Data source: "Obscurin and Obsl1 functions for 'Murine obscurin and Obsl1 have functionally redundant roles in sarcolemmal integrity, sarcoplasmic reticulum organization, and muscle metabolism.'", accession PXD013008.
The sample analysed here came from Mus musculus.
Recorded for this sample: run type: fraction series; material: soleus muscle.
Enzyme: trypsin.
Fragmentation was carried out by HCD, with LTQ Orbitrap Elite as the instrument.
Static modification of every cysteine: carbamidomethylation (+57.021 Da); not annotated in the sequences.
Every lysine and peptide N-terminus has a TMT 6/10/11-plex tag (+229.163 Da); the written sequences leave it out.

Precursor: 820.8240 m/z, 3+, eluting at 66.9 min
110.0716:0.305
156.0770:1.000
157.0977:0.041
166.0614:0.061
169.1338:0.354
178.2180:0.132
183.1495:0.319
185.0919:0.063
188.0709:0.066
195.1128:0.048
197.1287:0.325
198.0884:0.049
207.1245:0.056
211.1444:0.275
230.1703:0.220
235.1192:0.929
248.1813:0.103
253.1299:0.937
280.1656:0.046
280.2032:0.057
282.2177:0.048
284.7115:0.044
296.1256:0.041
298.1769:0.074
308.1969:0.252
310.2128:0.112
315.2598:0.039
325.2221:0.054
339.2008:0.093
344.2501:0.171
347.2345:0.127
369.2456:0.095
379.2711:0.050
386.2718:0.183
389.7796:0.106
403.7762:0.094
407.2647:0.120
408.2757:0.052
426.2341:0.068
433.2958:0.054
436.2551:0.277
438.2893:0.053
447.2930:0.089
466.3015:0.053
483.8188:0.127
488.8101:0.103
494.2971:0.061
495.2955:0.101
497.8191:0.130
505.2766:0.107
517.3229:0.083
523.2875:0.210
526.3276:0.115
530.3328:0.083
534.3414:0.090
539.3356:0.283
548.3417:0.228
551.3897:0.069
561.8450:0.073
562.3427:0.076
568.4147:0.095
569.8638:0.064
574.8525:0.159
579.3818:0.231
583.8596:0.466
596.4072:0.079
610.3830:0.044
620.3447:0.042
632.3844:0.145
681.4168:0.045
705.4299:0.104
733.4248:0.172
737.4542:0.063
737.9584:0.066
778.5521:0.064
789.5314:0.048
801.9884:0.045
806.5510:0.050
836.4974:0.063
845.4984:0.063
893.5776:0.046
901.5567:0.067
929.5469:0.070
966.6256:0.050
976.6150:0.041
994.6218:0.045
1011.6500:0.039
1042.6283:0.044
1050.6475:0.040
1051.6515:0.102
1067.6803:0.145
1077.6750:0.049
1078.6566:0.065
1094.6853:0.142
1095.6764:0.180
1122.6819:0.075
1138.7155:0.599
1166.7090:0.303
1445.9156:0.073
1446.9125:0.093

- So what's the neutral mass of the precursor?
  First m/z − 1.00728, then × 3: 2459.450 Da.

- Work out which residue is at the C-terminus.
  Histidine (H).

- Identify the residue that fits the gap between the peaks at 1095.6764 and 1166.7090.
  The gap equals 71.0326 and corresponds to alanine (A), which has a residue mass of 71.0371.

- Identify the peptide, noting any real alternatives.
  {"RPIPISTTAPPIQSPLPVIPH": "very high"}

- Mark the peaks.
  110.0716 -> immonium H; 156.0770 -> y1; 157.0977 -> int SP-CO; 169.1338 -> int PV-CO; 183.1495 -> int PI-CO; 185.0919 -> int SP; 195.1128 -> int PP; 197.1287 -> int PV; 211.1444 -> int PI; 230.1703 -> intact tag; 235.1192 -> y2-H2O; 253.1299 -> y2; 280.1656 -> int PIS-H2O; 298.1769 -> int PIS; 308.1969 -> int PIP; 310.2128 -> int LPV; 339.2008 -> int PIQ; 347.2345 -> b4^2; 386.2718 -> b1; 403.7762 -> b5^2; 407.2647 -> int PLPV; 426.2341 -> int PIQS; 436.2551 -> int PPIQ; 438.2893 -> b6-H2O^2; 447.2930 -> b6^2; 466.3015 -> b2-NH3; 488.8101 -> b7-H2O^2; 497.8191 -> b7^2; 523.2875 -> int PPIQS; 539.3356 -> b8-H2O^2; 548.3417 -> b8^2; 568.4147 -> a3; 574.8525 -> b9-H2O^2; 579.3818 -> b3-NH3; 583.8596 -> b9^2; 596.4072 -> b3; 620.3447 -> int PPIQSP; 632.3844 -> b10^2; 737.4542 -> b12^2; 737.9584 -> b12^2 13C; 778.5521 -> a5; 806.5510 -> b5; 893.5776 -> b6; 966.6256 -> a7; 976.6150 -> b7-H2O; 994.6218 -> b7; 1067.6803 -> a8; 1077.6750 -> b8-H2O; 1078.6566 -> b8-NH3; 1095.6764 -> b8; 1138.7155 -> a9; 1166.7090 -> b9

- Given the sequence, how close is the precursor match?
  Expected m/z 820.8228; deviation +1.4 ppm.

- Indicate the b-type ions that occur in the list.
  b1, b3, b4, b5, b6, b7, b8, b9, b10 and b12.

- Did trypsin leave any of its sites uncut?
  There are none.